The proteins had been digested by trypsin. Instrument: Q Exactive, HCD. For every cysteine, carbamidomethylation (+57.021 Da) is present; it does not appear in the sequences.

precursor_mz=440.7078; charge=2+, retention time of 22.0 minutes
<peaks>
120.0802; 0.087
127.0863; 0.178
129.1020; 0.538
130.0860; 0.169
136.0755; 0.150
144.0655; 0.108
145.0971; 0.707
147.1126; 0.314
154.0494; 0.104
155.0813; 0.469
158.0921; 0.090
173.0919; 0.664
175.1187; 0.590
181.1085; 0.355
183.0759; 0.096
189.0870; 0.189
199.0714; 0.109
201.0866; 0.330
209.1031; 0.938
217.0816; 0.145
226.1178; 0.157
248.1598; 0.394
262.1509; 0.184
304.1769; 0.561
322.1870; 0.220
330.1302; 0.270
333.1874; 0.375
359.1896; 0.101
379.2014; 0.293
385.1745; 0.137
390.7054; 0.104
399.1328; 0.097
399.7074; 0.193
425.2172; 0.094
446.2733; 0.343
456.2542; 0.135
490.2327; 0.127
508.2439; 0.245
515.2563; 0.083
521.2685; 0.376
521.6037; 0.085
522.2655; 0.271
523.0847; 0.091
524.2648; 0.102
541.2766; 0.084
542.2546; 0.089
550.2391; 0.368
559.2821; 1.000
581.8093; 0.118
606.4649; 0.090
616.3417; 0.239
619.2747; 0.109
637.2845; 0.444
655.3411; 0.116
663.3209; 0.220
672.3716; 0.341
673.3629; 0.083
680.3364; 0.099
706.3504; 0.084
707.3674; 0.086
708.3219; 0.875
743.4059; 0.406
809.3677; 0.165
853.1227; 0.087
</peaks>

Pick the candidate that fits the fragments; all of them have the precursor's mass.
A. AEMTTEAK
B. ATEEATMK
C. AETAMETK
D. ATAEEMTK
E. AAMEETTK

ATAEEMTK, candidate D.

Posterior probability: 99%
Peaks accounted for: y1-18 129.1020 | y1-17 130.0860 | a2 145.0971 | y1 147.1126 | b2-18 155.0813 | b2 173.0919 | b3-18 226.1178 | y2 248.1598 | internal-AEE 330.1302 | y3 379.2014 | y4-18 490.2327 | y4 508.2439 | y5-18 619.2747 | y5 637.2845 | y6 708.3219 | y7 809.3677